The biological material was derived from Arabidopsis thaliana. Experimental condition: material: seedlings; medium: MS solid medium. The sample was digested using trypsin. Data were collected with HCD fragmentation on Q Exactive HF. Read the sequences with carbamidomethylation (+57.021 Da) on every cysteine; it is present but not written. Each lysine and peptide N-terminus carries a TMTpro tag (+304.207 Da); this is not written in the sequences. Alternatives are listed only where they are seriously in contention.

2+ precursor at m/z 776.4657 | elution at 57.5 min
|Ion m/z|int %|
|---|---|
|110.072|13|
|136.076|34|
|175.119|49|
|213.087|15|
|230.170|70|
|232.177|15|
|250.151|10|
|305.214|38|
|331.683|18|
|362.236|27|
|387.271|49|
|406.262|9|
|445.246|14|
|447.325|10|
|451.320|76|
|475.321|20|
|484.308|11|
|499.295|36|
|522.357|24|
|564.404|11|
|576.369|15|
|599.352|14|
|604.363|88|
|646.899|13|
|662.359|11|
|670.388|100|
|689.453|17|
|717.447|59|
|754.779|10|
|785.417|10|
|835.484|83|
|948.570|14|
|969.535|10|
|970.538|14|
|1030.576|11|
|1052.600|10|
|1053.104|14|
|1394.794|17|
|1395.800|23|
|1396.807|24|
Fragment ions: 305.214 is cleaved tag, 362.236 is b1, 447.325 is a2, 451.320 is y1, 475.321 is b2, 522.357 is y2, 576.369 is a3, 604.363 is b3, 689.453 is a4, 717.447 is b4, 835.484 is y5, 948.570 is y6, 1030.576 is b7
Possible peptides:
- GLELPSEAK (confident, 99%)
Elemental formula: C57[13C]14H120N12[15N]4O21; Calculated monoisotopic mass: 1550.9165 Da; Mass error: +0.2 ppm; Cleavages seen: 6 of 8; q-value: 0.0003; Neutral mass: 1550.917 Da
Probably mixed in: TKEM(ox)IQAIDAPDIVR (3+, m/z 775.44): 175.119 is y1, 387.271 is y3, 599.352 is y5, 670.388 is y6, 785.417 is y7, 969.535 is y9